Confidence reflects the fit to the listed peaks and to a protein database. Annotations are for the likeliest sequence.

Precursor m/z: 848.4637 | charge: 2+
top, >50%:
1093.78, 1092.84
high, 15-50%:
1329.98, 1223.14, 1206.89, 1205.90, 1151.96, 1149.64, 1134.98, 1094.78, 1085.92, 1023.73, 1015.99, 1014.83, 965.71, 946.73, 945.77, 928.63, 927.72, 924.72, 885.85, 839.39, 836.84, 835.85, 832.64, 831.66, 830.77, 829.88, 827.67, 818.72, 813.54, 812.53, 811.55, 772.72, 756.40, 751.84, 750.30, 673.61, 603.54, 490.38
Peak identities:
m/z 1092.84: y9+
m/z 1093.78: y9+ M+1
m/z 945.77: y8+
m/z 839.39: precursor-H2O++
m/z 1205.90: y10+
m/z 1206.89: y10+ M+1
m/z 831.66: y7+
m/z 965.71: b9+
m/z 603.54: b6+
m/z 490.38: b5+
m/z 756.40: y13++
Candidates, best first: {"ALAAYLFNTEEALIR as its M+1 isotope": "fair, 80%", "other": "speculative, 20%"}
Measured neutral mass: 1694.913 Da (M+1 peak)

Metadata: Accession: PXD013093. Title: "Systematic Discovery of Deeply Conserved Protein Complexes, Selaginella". Sample from Selaginella moellendorffii. Conditions of this sample: run type: fraction series; material: green tissue; extract: native protein extract, size exclusion chromatography; fraction: SEC fraction 04. Digestion of the proteins employed trypsin. The peptides were measured on Orbitrap Fusion Lumos. Expect fragment mass errors of up to 0.5 m/z.